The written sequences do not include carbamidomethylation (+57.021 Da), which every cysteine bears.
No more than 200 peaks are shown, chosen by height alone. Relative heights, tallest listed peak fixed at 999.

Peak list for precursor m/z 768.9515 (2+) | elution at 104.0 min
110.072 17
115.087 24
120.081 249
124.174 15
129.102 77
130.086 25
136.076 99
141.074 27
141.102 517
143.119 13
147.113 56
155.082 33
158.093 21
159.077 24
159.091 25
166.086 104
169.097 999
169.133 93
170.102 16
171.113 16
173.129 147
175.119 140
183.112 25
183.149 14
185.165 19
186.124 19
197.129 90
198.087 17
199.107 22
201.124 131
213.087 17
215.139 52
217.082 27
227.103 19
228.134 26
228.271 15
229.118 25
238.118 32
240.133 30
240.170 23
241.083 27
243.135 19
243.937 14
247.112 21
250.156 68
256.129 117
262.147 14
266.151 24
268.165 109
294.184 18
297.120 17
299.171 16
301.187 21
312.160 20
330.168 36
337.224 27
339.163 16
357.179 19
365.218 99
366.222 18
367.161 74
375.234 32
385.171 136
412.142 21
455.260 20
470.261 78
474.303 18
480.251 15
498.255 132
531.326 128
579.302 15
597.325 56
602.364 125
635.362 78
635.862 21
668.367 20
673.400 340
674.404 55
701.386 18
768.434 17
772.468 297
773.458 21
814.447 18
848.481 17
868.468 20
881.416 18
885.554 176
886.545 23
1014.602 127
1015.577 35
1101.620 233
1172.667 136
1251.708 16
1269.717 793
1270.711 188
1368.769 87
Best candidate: APVPASELVAAGVLSR
Est. probability: 99%
Modified residues: none | Molecular formula: C68H117N19O21 | Calculated monoisotopic mass: 1535.8671 Da | Precursor mass error: +13.9 ppm | Share of listed intensity explained: 78% | Bond coverage: 13 of 15 | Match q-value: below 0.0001 | Species: Felis catus | Precursor neutral mass: 1535.888 Da | Order taken from the database: A1-P2, L14-S15
What each peak is: 141.102 is a2; 143.119 is internal VA-CO; 158.093 is y1-NH3; 159.077 is internal AS; 169.097 is b2; 169.133 is internal PV-CO; 170.102 is b2 iso1; 171.113 is internal VA; 173.129 is internal LS-CO; 175.119 is y1; 183.112 is internal LS-H2O; 197.129 is internal PV; 201.124 is internal LS; 215.139 is internal EL-CO; 217.082 is internal SE; 228.134 is internal AGV; 238.118 is internal PAS-H2O; 240.170 is a3; 243.135 is internal EL; 250.156 is b3-H2O; 256.129 is internal PAS; 268.165 is b3; 294.184 is internal PVP; 299.171 is internal VAAG; 330.168 is internal SEL; 337.224 is a4; 365.218 is b4; 366.222 is b4 iso1; 375.234 is y3; 385.171 is internal PASE; 474.303 is y4; 498.255 is internal PASEL; 531.326 is y5; 597.325 is internal PASELV; 602.364 is y6; 635.362 is y13²⁺; 635.862 is y13²⁺ iso1; 673.400 is y7; 674.404 is y7 iso1; 772.468 is y8; 885.554 is y9; 1014.602 is y10; 1101.620 is y11; 1172.667 is y12; 1251.708 is y13-H2O; 1269.717 is y13; 1270.711 is y13 iso1

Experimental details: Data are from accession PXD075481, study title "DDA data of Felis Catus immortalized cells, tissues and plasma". Organism of origin: Felis catus. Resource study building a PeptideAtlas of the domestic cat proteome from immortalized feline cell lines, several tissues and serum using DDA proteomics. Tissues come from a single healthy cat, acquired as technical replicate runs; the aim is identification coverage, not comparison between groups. Recorded for this sample: material: brain tissue; health: healthy. The proteins were cleaved with trypsin. Fragmentation by HCD; spectra measured on Q Exactive HF.